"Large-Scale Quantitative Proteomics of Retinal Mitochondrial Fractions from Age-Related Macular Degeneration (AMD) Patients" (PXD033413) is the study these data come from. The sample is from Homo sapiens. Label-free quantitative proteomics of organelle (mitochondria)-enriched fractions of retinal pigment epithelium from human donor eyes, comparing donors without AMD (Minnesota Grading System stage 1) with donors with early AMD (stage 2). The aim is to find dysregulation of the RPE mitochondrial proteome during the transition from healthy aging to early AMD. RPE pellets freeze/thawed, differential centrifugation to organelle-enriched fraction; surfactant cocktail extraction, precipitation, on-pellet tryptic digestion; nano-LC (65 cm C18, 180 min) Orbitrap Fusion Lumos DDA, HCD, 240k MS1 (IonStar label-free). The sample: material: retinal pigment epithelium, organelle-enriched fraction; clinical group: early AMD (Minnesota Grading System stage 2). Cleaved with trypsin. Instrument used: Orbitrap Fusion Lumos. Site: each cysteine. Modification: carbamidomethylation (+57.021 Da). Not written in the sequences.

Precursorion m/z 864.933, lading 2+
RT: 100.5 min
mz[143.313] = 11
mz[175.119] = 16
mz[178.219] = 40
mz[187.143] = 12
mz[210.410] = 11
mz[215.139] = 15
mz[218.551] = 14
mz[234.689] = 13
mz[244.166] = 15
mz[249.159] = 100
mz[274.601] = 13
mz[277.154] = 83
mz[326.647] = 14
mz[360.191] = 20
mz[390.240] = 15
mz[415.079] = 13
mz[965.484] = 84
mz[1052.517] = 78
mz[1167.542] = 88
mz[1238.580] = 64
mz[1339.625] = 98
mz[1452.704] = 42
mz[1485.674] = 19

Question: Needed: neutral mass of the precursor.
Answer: Using (m/z − 1.00728) × 2, the mass is 1727.851 Da.

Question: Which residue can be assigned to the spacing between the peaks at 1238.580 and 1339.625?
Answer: A residue mass of 101.048, that of threonine (T), matches the observed gap of 101.045.

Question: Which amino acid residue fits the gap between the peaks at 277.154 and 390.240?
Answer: They sit 113.086 apart, and that matches leucine or isoleucine (L/I) (residue mass 113.084).

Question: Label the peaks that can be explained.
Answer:
  175.119 y1+ +R
  965.484 y8+
  1052.517 y9+ +S
  1167.542 y10+ +D
  1238.580 y11+ +A
  1339.625 y12+ +T
  1452.704 y13+ +L
  277.154 b2+ +IY
  390.240 b3+ +L
  249.159 a2+
  187.143 int. LT-CO
  215.139 int. LT

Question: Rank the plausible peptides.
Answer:
* IYLTADSPNVMTTFR | 99%

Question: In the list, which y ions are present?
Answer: y1, y8, y9, y10, y11, y12 and y13.

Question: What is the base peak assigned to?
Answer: The annotation at m/z 249.159 is a2+, which stands for the first 2 residues (IY), charge 1+, minus CO.